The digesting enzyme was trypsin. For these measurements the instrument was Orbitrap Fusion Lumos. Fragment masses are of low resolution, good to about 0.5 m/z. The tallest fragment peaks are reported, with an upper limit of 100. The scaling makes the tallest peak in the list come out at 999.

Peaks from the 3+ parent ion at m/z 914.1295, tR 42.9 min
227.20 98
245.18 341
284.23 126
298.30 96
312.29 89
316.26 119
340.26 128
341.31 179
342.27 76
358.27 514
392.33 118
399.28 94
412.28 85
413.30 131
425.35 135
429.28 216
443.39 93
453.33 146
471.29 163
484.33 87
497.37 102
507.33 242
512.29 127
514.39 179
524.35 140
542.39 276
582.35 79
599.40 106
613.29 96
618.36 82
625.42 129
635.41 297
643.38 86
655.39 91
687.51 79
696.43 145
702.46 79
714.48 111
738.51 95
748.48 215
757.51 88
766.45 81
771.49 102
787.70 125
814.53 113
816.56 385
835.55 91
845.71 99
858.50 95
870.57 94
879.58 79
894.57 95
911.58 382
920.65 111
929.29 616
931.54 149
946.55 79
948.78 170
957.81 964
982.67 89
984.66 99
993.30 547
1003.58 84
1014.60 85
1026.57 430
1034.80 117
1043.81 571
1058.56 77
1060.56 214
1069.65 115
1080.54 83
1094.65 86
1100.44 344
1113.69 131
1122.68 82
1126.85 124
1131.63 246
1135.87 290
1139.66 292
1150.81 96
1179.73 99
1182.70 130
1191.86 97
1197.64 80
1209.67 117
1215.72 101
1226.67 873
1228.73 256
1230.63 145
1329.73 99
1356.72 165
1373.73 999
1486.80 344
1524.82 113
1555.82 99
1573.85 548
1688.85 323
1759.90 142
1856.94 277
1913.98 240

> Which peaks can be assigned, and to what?
392.33 = y3 +MNK; 507.33 = y4 +D; 635.41 = y5 +K; 748.48 = y6 +L; 911.58 = y7 +Y; 1026.57 = y8 +D; 1139.66 = y9 +L; 1226.67 = y10 +S; 1373.73 = y11 +F; 687.51 = y11 2+; 1486.80 = y12 +L; 1573.85 = y13 +S; 787.70 = y13 2+; 1688.85 = y14 +D; 1759.90 = y15 +A; 1856.94 = y16 +P; 929.29 = y16 2+; 1913.98 = y17 +G; 957.81 = y17 2+; 993.30 = y18 2+ +A; 1043.81 = y19 2+ +T; 696.43 = y19 3+; 1100.44 = y20 2+ +L; 1135.87 = y21 2+ +A; 245.18 = b2 +ED; 358.27 = b3 +L; 471.29 = b4 +I; 542.39 = b5 +A; 655.39 = b6 +L; 618.36 = y5-NH3; 1209.67 = y10-NH3; 1356.72 = y11-NH3; 1555.82 = y13-H2O; 340.26 = b3-H2O; 453.33 = b4-H2O; 524.35 = b5-H2O; 738.51 = b7-H2O

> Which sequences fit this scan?
EDLIALTAGPADSLFSLDYLKDMNK
Certainty: very high

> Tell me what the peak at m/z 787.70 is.
At m/z 787.70: y13 2+, corresponding to the last 13 residues (SLFSLDYLKDMNK), charge 2+.

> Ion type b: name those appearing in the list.
b2, b3, b4, b5 and b6.

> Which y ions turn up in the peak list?
y3, y4, y5, y6, y7, y8, y9, y10, y11, y12, y13, y14, y15, y16, y17, y18, y19, y20 and y21.